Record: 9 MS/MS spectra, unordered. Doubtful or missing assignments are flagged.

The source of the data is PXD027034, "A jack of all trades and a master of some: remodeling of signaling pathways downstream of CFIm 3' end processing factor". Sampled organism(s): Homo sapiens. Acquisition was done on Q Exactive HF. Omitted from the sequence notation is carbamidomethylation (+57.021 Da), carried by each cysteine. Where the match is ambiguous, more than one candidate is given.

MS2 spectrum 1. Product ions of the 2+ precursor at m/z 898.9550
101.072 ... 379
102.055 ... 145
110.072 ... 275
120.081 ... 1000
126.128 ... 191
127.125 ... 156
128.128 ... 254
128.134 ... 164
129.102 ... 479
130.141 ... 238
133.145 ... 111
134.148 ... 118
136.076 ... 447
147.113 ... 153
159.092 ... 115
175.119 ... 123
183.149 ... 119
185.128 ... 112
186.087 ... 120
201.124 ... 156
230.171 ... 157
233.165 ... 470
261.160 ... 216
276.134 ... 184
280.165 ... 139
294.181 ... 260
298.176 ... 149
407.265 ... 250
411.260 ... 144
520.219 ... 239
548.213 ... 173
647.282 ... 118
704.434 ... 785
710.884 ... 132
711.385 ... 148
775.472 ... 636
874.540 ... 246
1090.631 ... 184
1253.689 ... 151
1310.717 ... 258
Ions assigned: imm. Q = 101.072, imm. F = 120.081, y1-H2O = 129.102, imm. Y = 136.076, y1 = 147.113, int QG = 186.087, int SI = 201.124, a2 = 233.165, b2 = 261.160, int FQ = 276.134, int PSI-H2O = 280.165, y2 = 294.181, int PSI = 298.176, y3 = 407.265, int PSIL = 411.260, y6 = 704.434, y7 = 775.472, y8 = 874.540, y10-H3PO4 = 1090.631, y11-H3PO4 = 1253.689, y12-H3PO4 = 1310.717
Candidates, best first:
* LFQGYS[Phospho]FVAPSILFK: 0.99
Precursor error: +0.2 ppm
Share of listed intensity explained: 69%
Bond coverage: 7 of 14
Measured neutral mass: 1795.895 Da
Order not shown by the fragments: L1-F2, Q3-F7, P10-I12

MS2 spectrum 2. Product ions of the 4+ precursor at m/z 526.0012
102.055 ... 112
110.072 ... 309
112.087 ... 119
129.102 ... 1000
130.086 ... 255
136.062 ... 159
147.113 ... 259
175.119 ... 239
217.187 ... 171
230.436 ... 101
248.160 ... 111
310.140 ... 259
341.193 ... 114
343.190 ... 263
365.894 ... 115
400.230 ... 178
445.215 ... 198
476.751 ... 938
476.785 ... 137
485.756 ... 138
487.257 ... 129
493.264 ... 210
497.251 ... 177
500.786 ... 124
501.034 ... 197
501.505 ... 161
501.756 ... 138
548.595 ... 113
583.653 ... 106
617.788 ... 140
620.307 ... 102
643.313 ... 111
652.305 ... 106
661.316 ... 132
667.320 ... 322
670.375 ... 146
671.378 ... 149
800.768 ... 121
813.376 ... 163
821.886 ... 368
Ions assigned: none made
Candidates, best first: no reliable match
Measured neutral mass: 2099.976 Da

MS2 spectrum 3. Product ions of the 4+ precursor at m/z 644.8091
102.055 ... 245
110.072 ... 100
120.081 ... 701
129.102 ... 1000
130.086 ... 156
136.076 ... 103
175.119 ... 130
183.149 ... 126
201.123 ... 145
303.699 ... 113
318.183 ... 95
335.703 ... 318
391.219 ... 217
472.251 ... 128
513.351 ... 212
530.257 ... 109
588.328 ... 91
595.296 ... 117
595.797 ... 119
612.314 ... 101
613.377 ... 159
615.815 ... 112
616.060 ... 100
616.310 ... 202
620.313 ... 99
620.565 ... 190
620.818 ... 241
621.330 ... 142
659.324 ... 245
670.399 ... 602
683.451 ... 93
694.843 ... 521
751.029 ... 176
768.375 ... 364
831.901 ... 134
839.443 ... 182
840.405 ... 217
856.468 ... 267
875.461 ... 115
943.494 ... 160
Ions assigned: none made
Candidates, best first: no confident match
Measured neutral mass: 2575.207 Da

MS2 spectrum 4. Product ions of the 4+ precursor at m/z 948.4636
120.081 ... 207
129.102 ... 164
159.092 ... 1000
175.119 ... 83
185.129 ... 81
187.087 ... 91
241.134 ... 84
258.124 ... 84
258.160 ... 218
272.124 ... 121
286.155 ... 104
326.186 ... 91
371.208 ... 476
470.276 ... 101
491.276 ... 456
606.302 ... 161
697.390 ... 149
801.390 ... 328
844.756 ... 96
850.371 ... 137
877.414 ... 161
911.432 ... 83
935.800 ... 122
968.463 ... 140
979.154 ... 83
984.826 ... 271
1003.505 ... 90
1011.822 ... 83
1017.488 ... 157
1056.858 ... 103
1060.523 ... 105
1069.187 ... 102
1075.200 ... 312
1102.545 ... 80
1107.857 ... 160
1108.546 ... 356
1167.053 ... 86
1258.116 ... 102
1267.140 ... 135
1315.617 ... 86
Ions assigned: none made
Candidates, best first: unidentified
Measured neutral mass: 3789.825 Da

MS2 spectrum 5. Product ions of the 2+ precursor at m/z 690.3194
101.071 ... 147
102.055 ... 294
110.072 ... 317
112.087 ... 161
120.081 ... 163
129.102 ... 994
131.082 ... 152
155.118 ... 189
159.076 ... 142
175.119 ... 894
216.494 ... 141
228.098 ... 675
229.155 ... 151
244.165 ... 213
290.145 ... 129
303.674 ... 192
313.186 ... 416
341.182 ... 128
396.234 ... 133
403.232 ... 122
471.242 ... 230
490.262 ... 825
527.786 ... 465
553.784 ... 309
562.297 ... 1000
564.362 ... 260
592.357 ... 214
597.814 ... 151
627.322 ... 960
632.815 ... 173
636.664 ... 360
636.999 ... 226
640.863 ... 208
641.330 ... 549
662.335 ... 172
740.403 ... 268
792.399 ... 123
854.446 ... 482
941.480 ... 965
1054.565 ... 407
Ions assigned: imm. H = 110.072, imm. R-NH3 = 112.087, a2 = 131.082, b2 = 159.076, y1 = 175.119, b3-H3PO4 = 228.098, y2 = 290.145, b4-H3PO4 = 341.182, y3 = 403.232, y8²⁺ = 471.242, y4 = 490.262, y9²⁺ = 527.786, y10-H3PO4²⁺ = 562.297, y11-H3PO4²⁺ = 597.814, y5 = 627.322, precursor-H3PO4²⁺ = 641.330, y6 = 740.403, b8-H3PO4 = 792.399, y7 = 854.446, y8 = 941.480, y9 = 1054.565
Candidates, best first:
* SAS[Phospho]LSNLHSLDR: 0.99
Precursor error: +0.0 ppm
Share of listed intensity explained: 65%
Bond coverage: 10 of 11
Measured neutral mass: 1378.624 Da
Order not shown by the fragments: S1-A2

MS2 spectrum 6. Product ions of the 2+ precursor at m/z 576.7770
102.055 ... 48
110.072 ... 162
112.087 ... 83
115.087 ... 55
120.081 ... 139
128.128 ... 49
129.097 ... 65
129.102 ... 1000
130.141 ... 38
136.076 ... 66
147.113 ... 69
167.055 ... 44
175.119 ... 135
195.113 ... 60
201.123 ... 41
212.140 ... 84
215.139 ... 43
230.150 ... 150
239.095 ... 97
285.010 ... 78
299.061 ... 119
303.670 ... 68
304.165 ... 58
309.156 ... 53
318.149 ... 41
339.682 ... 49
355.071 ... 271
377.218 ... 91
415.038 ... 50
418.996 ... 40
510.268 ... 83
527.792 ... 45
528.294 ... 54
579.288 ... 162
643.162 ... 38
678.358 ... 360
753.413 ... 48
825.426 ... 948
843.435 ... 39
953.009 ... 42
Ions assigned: imm. R-NH3 = 112.087, imm. F = 120.081, y1 = 175.119, b2-H2O = 212.140, b2 = 230.150, y6-H3PO4²⁺ = 339.682, b3 = 377.218, y4 = 510.268, precursor-H3PO4²⁺ = 527.792, precursor-H3PO4²⁺ isotope = 528.294, y5-H3PO4 = 579.288, y6-H3PO4 = 678.358, y7-H3PO4 = 825.426
Candidates, best first:
* TKFVS[Phospho]FTSR: 0.90
Precursor error: +1.6 ppm
Share of listed intensity explained: 46%
Bond coverage: 4 of 8
Measured neutral mass: 1151.539 Da
Order not shown by the fragments: T1-K2, V4-S5, F6-S8

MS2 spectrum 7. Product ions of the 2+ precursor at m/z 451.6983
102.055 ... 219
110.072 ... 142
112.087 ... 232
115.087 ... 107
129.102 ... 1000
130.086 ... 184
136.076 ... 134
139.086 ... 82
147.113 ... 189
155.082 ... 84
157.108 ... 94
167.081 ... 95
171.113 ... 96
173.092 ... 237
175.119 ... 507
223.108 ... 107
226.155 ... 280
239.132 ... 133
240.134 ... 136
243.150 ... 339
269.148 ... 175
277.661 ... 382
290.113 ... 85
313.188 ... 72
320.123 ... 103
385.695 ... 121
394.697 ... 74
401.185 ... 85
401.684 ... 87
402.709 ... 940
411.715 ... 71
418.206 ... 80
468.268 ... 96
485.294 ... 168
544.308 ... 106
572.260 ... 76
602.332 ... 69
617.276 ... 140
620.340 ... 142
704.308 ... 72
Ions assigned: imm. R-NH3 = 112.087, imm. Y = 136.076, y1-H2O = 157.108, y1 = 175.119, a2 = 223.108, y4²⁺ = 243.150, y5-H3PO4²⁺ = 277.661, b3-H3PO4 = 320.123, precursor-H3PO4²⁺ = 402.709, y4-NH3 = 468.268, y4 = 485.294
Candidates, best first:
* SYS[Phospho]PGRR: 0.90
* S[Phospho]YSPGRR: 0.05
The doubt is over which residue is modified.
Precursor error: +1.5 ppm
Share of listed intensity explained: 41%
Bond coverage: 2 of 6
Measured neutral mass: 901.382 Da
Order not shown by the fragments: S1-S3, P4-R6

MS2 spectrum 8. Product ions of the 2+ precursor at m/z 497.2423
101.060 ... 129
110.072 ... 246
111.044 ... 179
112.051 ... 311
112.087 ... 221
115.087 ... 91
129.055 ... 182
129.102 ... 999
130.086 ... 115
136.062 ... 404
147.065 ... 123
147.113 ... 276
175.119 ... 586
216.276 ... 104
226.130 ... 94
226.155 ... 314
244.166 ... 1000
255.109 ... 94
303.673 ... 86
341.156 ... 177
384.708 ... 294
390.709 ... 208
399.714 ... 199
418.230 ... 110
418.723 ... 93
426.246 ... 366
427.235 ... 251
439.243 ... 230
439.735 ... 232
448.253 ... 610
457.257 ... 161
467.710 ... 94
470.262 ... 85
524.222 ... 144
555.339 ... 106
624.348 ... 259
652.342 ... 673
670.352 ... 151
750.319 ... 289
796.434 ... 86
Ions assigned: none made
Candidates, best first: no reliable match
Measured neutral mass: 992.470 Da

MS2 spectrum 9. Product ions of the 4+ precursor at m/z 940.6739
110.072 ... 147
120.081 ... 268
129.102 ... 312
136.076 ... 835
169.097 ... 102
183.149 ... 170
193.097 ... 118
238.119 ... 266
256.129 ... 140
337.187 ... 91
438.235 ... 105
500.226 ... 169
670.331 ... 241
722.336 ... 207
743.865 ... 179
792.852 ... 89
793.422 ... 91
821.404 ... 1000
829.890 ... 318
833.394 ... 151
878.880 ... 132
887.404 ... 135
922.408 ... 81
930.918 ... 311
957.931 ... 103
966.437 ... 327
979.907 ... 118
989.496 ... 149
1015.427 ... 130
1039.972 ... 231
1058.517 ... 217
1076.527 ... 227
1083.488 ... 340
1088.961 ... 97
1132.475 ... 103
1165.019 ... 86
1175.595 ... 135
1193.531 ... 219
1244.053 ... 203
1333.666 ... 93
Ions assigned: none made
Candidates, best first: no peptide assigned
Measured neutral mass: 3758.666 Da